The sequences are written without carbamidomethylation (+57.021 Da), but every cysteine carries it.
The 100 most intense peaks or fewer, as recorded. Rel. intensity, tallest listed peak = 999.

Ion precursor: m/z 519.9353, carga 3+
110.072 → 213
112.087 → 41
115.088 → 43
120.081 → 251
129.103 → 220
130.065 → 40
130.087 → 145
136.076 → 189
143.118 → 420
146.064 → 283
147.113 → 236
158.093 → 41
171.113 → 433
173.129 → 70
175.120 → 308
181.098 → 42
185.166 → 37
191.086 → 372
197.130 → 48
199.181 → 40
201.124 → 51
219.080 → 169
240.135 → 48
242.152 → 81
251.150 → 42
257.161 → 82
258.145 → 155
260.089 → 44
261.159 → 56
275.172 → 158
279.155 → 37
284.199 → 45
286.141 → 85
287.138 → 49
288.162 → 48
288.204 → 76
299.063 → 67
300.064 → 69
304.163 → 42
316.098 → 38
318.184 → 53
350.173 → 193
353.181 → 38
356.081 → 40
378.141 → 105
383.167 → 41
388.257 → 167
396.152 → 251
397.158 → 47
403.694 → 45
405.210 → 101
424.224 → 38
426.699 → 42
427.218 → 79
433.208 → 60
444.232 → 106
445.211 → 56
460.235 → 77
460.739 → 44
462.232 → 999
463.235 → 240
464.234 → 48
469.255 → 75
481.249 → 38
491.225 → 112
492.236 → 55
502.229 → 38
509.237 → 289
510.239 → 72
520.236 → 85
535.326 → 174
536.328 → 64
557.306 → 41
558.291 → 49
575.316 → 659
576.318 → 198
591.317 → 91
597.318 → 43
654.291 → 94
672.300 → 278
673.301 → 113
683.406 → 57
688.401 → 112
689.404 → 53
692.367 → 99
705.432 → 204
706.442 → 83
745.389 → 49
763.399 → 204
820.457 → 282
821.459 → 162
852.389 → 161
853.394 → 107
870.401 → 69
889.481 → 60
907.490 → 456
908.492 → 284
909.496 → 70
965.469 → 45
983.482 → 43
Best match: EEHIYPTIIGTER (prob. 0.99)
PTMs: none | Formula: C69H108N18O23 | Calculated monoisotopic mass: 1556.7835 Da | Mass error: +0.4 ppm | Bonds covered: 9 of 12 | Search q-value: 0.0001 | Species: Homo sapiens | Order taken from the database: E1-H3, P6-T7
What each peak is: 462.232 -> y4; 575.316 -> y5; 175.120 -> y1; 509.237 -> b4; 672.300 -> b5; 396.152 -> b3; 463.235 -> y4 M+1; 110.072 -> imm(H); 576.318 -> y5 M+1; 136.076 -> imm(Y); 852.389 -> b7-H2O; 673.301 -> b5 M+1; 688.401 -> y6; 491.225 -> b4-H2O; 853.394 -> b7-H2O M+1; 378.141 -> b3-H2O; 405.210 -> y3; 654.291 -> b5-H2O; 510.239 -> b4 M+1; 870.401 -> b7; 689.404 -> y6 M+1; 287.138 -> y2-NH3; 558.291 -> y5-NH3; 288.162 -> y5^2+; 464.234 -> y4 M+2; 397.158 -> b3 M+1; 965.469 -> b8-H2O; 284.199 -> int IIG; 983.482 -> b8; 304.163 -> y2; 426.699 -> b7-H2O^2+; 158.093 -> y1-NH3; 557.306 -> y5-H2O; 112.087 -> imm(R-NH3); 279.155 -> y5-H2O^2+
Likely interfering peptide: MSDGLFLQK [z=2] - 147.113 -> y1; 219.080 -> b2; 275.172 -> y2; 388.257 -> y3; 535.326 -> y4; 705.432 -> y6; 820.457 -> y7; 907.490 -> y8

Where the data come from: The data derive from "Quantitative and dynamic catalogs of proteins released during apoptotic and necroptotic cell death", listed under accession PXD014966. Organism(s): Homo sapiens. Sample details: time: 7 h; method: label-free. Digestion of the proteins employed trypsin. These are HCD spectra.